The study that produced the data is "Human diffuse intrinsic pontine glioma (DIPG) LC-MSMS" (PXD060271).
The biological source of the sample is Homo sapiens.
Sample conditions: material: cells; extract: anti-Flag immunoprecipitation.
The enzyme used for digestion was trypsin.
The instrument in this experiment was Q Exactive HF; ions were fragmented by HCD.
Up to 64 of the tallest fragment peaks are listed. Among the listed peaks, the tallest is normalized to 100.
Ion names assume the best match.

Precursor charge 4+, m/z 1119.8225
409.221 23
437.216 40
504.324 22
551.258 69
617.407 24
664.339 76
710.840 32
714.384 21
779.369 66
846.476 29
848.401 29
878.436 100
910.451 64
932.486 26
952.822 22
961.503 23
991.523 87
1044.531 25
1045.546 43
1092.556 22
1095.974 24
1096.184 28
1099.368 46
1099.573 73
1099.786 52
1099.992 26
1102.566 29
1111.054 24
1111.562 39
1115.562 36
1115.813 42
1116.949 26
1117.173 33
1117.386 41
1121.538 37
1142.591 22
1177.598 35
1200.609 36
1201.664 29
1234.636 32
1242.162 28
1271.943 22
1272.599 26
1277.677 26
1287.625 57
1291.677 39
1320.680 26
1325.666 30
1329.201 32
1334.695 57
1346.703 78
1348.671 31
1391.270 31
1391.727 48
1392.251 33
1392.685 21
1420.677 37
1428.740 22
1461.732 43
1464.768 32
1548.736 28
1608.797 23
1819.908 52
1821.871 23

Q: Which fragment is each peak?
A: 409.221 a4 | 437.216 b4 | 504.324 y4 | 551.258 b5 | 617.407 y5 | 664.339 b6 | 710.840 b13++ | 779.369 b7 | 846.476 y7 | 848.401 b15++ | 878.436 b8 | 910.451 y16++ | 961.503 y8 | 991.523 b9 | 1102.566 b10-H2O | 1115.562 precursor-NH3++++ | 1115.813 precursor-NH3++++ iso1 | 1142.591 y20++ | 1177.598 b11 | 1242.162 y22++ | 1277.677 y23++ | 1320.680 b24-NH3++ | 1329.201 b24++ | 1334.695 y24++ | 1346.703 y12 | 1392.685 a13 | 1420.677 b13 | 1461.732 y13 | 1464.768 y26++ | 1548.736 b14 | 1608.797 y14 | 1819.908 y16

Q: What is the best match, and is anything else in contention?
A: {"LGEHNIDVLEGNEQFINAAKIITHPNFN[+0.9840]GNTLDNDIMLIK": 0.98}

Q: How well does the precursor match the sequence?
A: The computed m/z is 1119.8181; the error is therefore +4.0 ppm.

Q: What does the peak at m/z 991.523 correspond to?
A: Peak m/z 991.523 -> b9: the first 9 residues (LGEHNIDVL), charge 1+.